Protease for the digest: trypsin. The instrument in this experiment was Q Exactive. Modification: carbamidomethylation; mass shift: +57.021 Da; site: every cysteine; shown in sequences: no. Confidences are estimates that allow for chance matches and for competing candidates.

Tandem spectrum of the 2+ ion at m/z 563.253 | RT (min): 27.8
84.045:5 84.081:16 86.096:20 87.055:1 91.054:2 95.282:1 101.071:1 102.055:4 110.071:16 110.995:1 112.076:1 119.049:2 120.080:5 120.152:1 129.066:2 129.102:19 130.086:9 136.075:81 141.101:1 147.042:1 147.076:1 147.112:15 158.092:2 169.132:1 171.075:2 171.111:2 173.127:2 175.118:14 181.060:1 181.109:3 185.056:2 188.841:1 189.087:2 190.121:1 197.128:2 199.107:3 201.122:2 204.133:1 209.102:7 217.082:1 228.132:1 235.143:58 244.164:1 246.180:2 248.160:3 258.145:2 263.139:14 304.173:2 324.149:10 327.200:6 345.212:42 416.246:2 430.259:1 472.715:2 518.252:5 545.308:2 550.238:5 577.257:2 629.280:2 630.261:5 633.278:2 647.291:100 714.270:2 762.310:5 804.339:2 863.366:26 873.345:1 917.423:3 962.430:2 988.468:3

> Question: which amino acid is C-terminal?
Arginine, i.e. R.

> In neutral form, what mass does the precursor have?
Applying (m/z − 1.00728) × 2 yields 1124.491 Da.

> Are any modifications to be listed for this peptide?
No modification to report.

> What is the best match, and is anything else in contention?
YVTDPSCQR
Reliability: confident, 99%

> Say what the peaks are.
84.045  imm Q-17
101.071  imm Q
136.075  imm Y
158.092  y1-17
173.127  int(VT-28)
175.118  y1
189.087  int(TD-28)
201.122  int(VT)
217.082  int(TD)
235.143  a2
263.139  b2
324.149  y5(2+)
472.715  y8-18(2+)
550.238  y4
629.280  y5-18
630.261  y5-17
647.291  y5
762.310  y6
863.366  y7
962.430  y8

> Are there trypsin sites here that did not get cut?
Missed sites: 0.

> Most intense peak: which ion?
What appears at m/z 647.291 is y5, namely the last 5 residues (PSCQR), charge 1+.